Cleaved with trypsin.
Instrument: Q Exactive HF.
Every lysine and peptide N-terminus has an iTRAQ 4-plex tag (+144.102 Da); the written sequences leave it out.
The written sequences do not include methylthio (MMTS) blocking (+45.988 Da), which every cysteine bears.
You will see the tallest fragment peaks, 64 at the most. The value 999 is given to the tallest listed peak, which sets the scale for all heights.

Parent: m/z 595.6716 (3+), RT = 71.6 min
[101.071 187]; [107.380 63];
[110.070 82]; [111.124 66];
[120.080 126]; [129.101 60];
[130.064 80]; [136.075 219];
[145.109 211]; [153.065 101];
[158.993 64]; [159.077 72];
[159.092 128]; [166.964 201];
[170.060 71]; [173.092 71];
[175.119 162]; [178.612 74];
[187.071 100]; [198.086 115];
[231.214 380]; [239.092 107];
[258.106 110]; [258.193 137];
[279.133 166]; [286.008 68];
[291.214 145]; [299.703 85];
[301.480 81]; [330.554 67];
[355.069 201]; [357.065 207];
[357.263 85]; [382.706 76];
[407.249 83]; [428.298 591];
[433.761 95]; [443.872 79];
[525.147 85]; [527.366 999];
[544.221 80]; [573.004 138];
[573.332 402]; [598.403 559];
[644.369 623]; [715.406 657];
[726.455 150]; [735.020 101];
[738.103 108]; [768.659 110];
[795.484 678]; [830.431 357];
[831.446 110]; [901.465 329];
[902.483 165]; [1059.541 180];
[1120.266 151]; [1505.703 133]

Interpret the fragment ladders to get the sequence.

The precursor ion (m/z 595.6716, charge 3+) has a neutral mass of 1783.993 Da.

y ladder, starting at 19.018 for water plus a proton, read from the C-terminus:
y1 175.119: +156.101 = R
y 573.332: +398.213 = an open gap
y 644.369: +71.037 = A
y 715.406: +71.037 = A
y 830.431: +115.025 = D
y 901.465: +71.034 = A
y 1059.541: +158.076 = a gap that fits A + S, or G + T (order open)
From the final y ion to the whole peptide (MH+): 725.46 = an open gap

b ions in order from the N-terminus, measured from a proton (1.007):
b1 258.193: +257.186 = L/I with the terminal +144.10
b2 357.263: +99.070 = V
b3 428.298: +71.035 = A
b4 527.366: +99.068 = V
b5 598.403: +71.037 = A
b6 726.455: +128.052 = Q

That gives LVAVAQ{158.076}ADAA{398.213}R; these steps do not settle the rest. Read L as L or I.

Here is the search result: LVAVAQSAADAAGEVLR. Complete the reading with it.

Gap 158.076 -> SA (158.069)
Gap 398.213 -> GEVL (398.217)
The whole peptide comes to 1783.991 Da, against 1783.993 measured.

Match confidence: confident, 99%
Fragment matches: 527.366 is b4+ | 795.484 is b7-H2O+ | 715.406 is y7+ | 644.369 is y6+ | 428.298 is b3+ | 598.403 is b5+ | 573.332 is y5+ | 830.431 is y8+ | 901.465 is y9+ | 145.109 is intact tag | 101.071 is imm Q | 1059.541 is y11+ | 175.119 is y1+ | 726.455 is b6+ | 258.193 is b1+ | 258.106 is internal-AAD | 187.071 is internal-AD | 357.263 is b2+ | 159.077 is internal-SA